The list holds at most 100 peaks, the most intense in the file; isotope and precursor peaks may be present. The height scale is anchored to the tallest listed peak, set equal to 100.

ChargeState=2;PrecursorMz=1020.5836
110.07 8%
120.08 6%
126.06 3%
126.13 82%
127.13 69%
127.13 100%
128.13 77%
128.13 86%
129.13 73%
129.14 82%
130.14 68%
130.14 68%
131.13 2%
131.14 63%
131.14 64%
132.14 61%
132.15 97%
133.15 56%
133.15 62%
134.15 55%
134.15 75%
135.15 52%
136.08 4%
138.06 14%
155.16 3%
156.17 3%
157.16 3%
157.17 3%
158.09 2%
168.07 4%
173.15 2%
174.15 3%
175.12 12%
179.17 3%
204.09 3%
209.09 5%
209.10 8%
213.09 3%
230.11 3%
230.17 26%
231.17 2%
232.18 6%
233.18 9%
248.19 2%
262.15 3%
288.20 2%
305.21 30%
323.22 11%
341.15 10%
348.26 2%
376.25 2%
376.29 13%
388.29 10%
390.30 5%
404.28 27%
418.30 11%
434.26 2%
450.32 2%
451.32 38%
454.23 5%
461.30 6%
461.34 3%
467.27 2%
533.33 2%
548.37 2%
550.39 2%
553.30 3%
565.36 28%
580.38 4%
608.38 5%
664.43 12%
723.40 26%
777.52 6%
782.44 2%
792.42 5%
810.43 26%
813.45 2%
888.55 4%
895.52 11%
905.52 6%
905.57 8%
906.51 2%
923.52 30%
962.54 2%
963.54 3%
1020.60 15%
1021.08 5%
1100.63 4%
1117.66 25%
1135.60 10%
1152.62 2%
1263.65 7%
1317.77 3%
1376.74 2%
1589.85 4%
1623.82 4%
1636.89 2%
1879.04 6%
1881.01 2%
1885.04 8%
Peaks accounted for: 127.13 -> reporter ion | 132.15 -> reporter ion | 128.13 -> reporter ion | 126.13 -> reporter ion | 129.14 -> reporter ion | 128.13 -> reporter ion | 134.15 -> reporter ion | 129.13 -> reporter ion | 127.13 -> reporter ion | 130.14 -> reporter ion | 130.14 -> reporter ion | 131.14 -> reporter ion | 131.14 -> reporter ion | 133.15 -> reporter ion | 132.14 -> reporter ion | 133.15 -> reporter ion | 134.15 -> reporter ion | 135.15 -> reporter ion | 451.32 -> y(1)+ | 305.21 -> whole tag | 923.52 -> b(6)+ | 565.36 -> y(2)+ | 404.28 -> b(1)+ | 723.40 -> b(4)+ | 810.43 -> b(5)+ | 1117.66 -> y(7)+ | 376.29 -> a(1)+ | 664.43 -> y(3)+ | 895.52 -> a(6)+ | 341.15 -> int. PDQ | 1135.60 -> b(8)+ | 905.57 -> y(5)+ | 1263.65 -> b(9)+ | 461.30 -> b(2)+ | 777.52 -> y(4)+ | 120.08 -> imm F | 454.23 -> int. LPDQ | 792.42 -> b(5)-H2O+ | 608.38 -> b(3)+ | 580.38 -> a(3)+ | 1100.63 -> y(7)-NH3+ | 888.55 -> y(5)-NH3+ | 1589.85 -> b(12)+ | 1317.77 -> y(9)+ | 553.30 -> int. PDQLV | 213.09 -> int. PD | 1376.74 -> b(10)+ | 782.44 -> a(5)+ | 1636.89 -> y(12)+ | 131.13 -> reporter ion
Possible sequences:
* [+304.2071]-VGFDSLPDQLVNK[+304.2071] - 0.99
Chemical formula: C80[13C]14H152N18[15N]4O27
Precursor mass error: -1.1 ppm
Cleavages seen: 11 of 12
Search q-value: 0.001
Observed mass: 2039.153 Da
Peptide ends: one end was not made by the enzyme

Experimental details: Source organism: Homo sapiens. The protease used was trypsin. These spectra were measured on Q Exactive HF-X. Fragment m/z values are singly charged equivalents where a charge could be assigned, and as recorded otherwise.